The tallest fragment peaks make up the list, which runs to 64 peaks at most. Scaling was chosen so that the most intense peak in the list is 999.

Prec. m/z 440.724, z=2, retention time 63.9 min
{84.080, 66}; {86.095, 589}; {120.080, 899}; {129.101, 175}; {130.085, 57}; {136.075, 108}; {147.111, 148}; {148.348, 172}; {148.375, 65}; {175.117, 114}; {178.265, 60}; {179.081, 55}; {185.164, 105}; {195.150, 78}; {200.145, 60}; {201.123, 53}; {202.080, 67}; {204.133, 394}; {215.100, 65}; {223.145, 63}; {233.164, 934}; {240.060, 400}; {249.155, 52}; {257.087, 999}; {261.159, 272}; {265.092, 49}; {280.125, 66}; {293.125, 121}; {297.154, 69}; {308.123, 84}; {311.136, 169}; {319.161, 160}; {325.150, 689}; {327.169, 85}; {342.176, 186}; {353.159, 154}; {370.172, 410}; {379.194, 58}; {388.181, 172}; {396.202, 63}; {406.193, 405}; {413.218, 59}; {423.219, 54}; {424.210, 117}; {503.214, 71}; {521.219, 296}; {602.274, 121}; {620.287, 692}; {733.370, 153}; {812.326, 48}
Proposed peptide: FLVDSN[+0.9840]GK
ID confidence: 99%
Theoretical neutral mass: 879.4338 Da
Bond coverage: 7 of 7
Marked peaks: 84.080 K-NH3 immonium, 86.095 L/I immonium, 120.080 F immonium, 129.101 y_1-H2O, 130.085 y_1-NH3, 147.111 y_1, 204.133 y_2, 215.100 int VD, 233.164 a_2, 261.159 b_2, 319.161 y_3, 388.181 y_4-H2O, 406.193 y_4, 503.214 y_5-H2O, 521.219 y_5, 602.274 y_6-H2O, 620.287 y_6, 733.370 y_7

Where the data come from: Experimental condition: organism: Saccharomyces cerevisiae. Protein cleavage by trypsin. Fragmentation was carried out by HCD.